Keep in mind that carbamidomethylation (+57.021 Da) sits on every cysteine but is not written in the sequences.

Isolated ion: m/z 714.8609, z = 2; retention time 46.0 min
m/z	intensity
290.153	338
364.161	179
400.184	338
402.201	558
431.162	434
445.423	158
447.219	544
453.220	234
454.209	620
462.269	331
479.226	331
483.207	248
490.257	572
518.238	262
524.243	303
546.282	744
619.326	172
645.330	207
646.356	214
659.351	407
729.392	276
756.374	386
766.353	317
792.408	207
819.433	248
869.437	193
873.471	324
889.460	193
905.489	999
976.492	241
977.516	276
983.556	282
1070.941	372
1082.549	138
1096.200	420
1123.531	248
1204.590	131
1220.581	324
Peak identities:
* 447.22 = y4
* 546.28 = y5 +V
* 905.49 = y8 +LM(ox)V
* 453.22 = b4
* 524.24 = b5 +A
* 983.56 = y10-CH4SO
* 364.16 = b3-H2O
* 619.33 = b6-H2O
* 766.35 = b7-H2O
* 819.43 = b8-CH4SO
* 400.18 = int(VGDQ)
Match: FSFAALM(ox)VVGDQK
Est. probability: 90%
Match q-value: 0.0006
Protein match: Small ribosomal subunit protein uS5 (rpsE, B8H4F1)
Species: Caulobacter vibrioides
Measured neutral mass: 1427.707 Da

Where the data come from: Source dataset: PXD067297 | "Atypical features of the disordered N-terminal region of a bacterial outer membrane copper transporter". The biological material was derived from Caulobacter vibrioides NA1000. Recorded for this sample: strain: NA1000; medium: PYE. Peptides were produced with trypsin as the protease. Acquisition was done on timsTOF Pro.